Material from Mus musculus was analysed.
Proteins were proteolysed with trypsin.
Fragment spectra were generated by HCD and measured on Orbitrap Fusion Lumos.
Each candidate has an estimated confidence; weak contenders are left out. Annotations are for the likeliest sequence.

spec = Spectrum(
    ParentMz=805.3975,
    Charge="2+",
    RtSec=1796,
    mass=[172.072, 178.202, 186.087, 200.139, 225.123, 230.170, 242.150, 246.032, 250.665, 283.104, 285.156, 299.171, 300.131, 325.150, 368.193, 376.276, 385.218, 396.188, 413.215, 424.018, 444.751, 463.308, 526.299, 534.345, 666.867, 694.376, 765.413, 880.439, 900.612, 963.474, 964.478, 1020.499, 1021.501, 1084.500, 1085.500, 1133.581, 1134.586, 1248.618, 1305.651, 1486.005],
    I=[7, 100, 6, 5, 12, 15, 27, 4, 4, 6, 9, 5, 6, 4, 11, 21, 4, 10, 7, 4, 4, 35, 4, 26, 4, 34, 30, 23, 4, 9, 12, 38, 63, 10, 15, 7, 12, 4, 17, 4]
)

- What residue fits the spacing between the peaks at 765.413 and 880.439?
  The peaks are 115.026 apart, matching aspartate (D) with residue mass 115.027.

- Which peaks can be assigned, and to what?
  - y1, 376.276
- y2, 463.308
- y3, 534.345
- y4, 694.376
- y5, 765.413
- y6, 880.439
- y8, 1084.500
- b2, 242.150
- b3, 299.171
- b4, 413.215
- b5, 526.299
- y7-64, 963.474
- y8-64, 1020.499
- y9-64, 1133.581
- b2-17, 225.123
- b4-17, 396.188
- a4, 385.218
- internal GNI, 285.156
- internal QGN, 300.131
- cleaved tag, 230.170

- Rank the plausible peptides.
  LQGNIGM[+15.9949]DAC[+57.0215]ASK[+229.1629]
Estimated confidence: high
Lower-ranked matches: none found

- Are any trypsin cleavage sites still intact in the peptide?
  Missed cleavages: none.